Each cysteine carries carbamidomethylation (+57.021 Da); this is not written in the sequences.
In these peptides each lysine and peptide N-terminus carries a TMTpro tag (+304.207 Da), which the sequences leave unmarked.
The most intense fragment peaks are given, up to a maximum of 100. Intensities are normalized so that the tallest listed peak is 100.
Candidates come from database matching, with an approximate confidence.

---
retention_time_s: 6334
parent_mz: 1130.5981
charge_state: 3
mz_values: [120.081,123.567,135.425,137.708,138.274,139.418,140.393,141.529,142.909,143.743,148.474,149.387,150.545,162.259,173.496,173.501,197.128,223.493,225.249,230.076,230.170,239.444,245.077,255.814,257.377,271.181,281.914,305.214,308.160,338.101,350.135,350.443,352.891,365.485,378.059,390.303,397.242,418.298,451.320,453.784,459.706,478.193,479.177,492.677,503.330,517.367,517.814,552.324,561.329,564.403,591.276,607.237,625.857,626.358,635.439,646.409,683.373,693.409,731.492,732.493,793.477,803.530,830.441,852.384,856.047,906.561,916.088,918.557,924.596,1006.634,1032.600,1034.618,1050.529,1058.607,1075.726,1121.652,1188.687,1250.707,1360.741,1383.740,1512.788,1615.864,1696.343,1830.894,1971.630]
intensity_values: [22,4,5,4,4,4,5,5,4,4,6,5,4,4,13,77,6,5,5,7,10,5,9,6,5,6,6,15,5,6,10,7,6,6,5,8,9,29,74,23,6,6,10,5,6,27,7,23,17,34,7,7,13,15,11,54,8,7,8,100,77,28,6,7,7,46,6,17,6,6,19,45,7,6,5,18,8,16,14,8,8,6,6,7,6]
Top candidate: IVEFLQSFDEITAMTGDGVNDAPALK (confident)
PTMs: only the fixed ones; Elemental formula: C139[13C]14H243N31[15N]4O48S; Calculated mass: 3388.7722 Da; Cleavages seen: 18 of 25; Precursor neutral mass: 3388.772 Da; Order not fixed by the main ion series: F8-D9, I11-T15, G16-D17, G18-V19
Peak identities:
120.081 → F immonium
230.076 → internal-ND
245.077 → internal-DE
305.214 → cleaved tag
350.135 → internal-SFD
390.303 → a1
418.298 → b1
451.320 → y1
478.193 → internal-QSFD
479.177 → internal-SFDE
517.367 → b2
564.403 → y2
635.439 → y3
646.409 → b3
732.493 → y4
793.477 → b4
803.530 → y5
906.561 → b5
918.557 → y6
1032.600 → y7
1034.618 → b6
1121.652 → b7
1188.687 → y9
1250.707 → b8-H2O
1360.741 → y11
1383.740 → b9
1512.788 → b10

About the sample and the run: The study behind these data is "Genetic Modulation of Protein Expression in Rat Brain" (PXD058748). Sampled organism(s): Rattus norvegicus. Sample conditions: material: whole brain. Proteins were subjected to digestion with trypsin. Measured on Orbitrap Fusion (HCD).